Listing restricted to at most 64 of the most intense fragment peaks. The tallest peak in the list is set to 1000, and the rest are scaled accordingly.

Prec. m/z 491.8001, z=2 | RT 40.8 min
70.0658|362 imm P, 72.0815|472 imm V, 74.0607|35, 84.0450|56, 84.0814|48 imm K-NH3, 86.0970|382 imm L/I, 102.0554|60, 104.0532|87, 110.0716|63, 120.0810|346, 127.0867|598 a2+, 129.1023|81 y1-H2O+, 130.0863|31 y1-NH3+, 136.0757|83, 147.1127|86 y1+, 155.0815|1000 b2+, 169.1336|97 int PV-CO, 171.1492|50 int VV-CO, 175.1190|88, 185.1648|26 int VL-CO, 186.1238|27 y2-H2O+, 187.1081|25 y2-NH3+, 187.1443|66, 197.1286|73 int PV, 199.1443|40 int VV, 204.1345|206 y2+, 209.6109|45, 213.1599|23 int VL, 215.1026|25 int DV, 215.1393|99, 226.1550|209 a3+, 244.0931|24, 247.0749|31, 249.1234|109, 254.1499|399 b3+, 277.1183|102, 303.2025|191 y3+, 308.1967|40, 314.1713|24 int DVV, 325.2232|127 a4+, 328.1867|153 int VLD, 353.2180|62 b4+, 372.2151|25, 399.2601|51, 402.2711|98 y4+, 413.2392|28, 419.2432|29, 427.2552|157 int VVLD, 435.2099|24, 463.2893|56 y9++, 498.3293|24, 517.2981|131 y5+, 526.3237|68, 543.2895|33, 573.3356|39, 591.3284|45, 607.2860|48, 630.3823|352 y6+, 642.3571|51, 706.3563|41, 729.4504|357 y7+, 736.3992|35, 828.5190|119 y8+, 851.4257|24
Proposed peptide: GPVVLDVVGK
Match confidence: very high
Modified residues: none
Molecular formula: C45H79N11O13
Monoisotopic mass: 981.5859 Da
Error: -0.2 ppm
Bond coverage: 9 of 9
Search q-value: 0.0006
From protein: Beta-hexosaminidase (nagZ, Q0K8N8)
Taxon: Cupriavidus necator
Residues the ladder does not order: none

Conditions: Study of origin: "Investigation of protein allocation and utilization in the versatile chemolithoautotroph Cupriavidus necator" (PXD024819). Taxon: Cupriavidus necator H16. Proteins were cut into peptides with trypsin. The instrument in this experiment was Q Exactive HF; ions were fragmented by HCD.